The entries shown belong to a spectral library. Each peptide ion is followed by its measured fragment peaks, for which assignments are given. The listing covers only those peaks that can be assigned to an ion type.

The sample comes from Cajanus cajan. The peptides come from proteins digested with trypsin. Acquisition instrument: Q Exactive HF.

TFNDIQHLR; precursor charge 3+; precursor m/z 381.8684
(175.119,466) [y1]; (221.129,1000) [a2]; (268.651,72) [y4-17^2+]; (288.203,269) [y2]; (343.162,78) [internal NDI]; (377.146,73) [internal FND]; (408.235,100) [y3-17]; (425.262,644) [y3]
(439.728,71) [y7-17^2+]; (448.241,78) [y7^2+]; (535.312,118) [y4-18]; (536.294,239) [y4-17]; (553.321,771) [y4]; (666.405,365) [y5]; (781.432,282) [y6]; (895.476,103) [y7]
ID confidence: 99%

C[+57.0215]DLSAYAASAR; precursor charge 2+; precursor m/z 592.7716
(133.043,214) [a1]; (136.076,685) [Y immonium]; (175.119,1000) [y1]; (276.064,929) [b2]; (389.148,198) [b3]; (475.261,186) [y5]; (638.326,579) [y6]; (709.361,502) [y7]
(796.393,866) [y8]; (909.479,517) [y9]
ID confidence: 99%

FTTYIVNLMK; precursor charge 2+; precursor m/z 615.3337
(130.086,207) [y1-17]; (136.076,694) [Y immonium]; (147.113,363) [y1]; (185.165,418) [internal IV-28]; (213.160,117) [internal IV]; (214.119,135) [internal VN]; (221.128,628) [a2]; (228.135,135) [internal NL]
(231.113,697) [b2-18]; (237.123,593) [internal TY-28]; (249.123,139) [b2]; (265.118,196) [internal TY]; (277.155,127) [internal YI]; (278.152,404) [y2]; (327.203,783) [internal IVN]; (332.162,453) [b3-18]
(378.202,159) [internal TYI]; (391.236,134) [y3]; (488.253,135) [y4-17]; (505.280,469) [y4]; (604.348,865) [y5]; (717.432,1000) [y6]; (880.497,160) [y7]; (981.544,371) [y8]
ID confidence: 99%

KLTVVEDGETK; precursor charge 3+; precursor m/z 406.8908
(130.086,461) [y1-17]; (147.113,745) [y1]; (169.061,79) [internal GE-18]; (173.056,95) [internal DG]; (173.129,78) [internal TV-28]; (187.071,274) [internal GE]; (201.123,154) [internal TV]; (214.191,124) [a2]
(224.176,76) [b2-18]; (225.160,102) [b2-17]; (230.150,186) [y2-18]; (242.186,248) [b2]; (248.161,1000) [y2]; (288.119,80) [internal GET]; (302.098,146) [internal EDG]; (343.233,161) [b3]
(359.192,130) [y3-18]; (414.307,323) [a4]; (416.213,120) [y4-18]; (424.292,218) [b4-18]; (434.224,572) [y4]; (442.302,943) [b4]; (513.376,139) [a5]; (523.362,80) [b5-18]
(541.372,224) [b5]; (549.251,671) [y5]; (660.283,502) [y6-18]; (678.294,535) [y6]
ID confidence: 99%

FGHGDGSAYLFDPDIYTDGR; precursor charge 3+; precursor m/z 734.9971
(136.076,409) [Y immonium]; (175.119,103) [y1]; (185.093,124) [internal DP-28]; (195.088,40) [internal GH]; (213.087,263) [internal DP]; (232.141,354) [y2]; (249.160,81) [internal YL-28]; (260.088,39) [internal DGS]
(263.103,40) [internal FD]; (277.155,44) [internal YL]; (326.171,121) [internal PDI]; (328.114,83) [internal DPD]; (448.216,102) [y4]; (468.724,78) [y8^2+]; (611.279,394) [y5]; (640.249,65) [b7-18]
(701.298,36) [a8]; (711.284,107) [b8-18]; (724.363,433) [y6]; (729.296,364) [b8]; (839.387,181) [y7]; (864.367,134) [a9]; (874.349,146) [b9-18]; (892.358,449) [b9]
(936.442,1000) [y8]; (991.426,85) [y18-17^2+]; (1005.448,155) [b10]; (1051.465,161) [y9]; (1198.537,115) [y10]; (1267.534,40) [b12]
ID confidence: 99%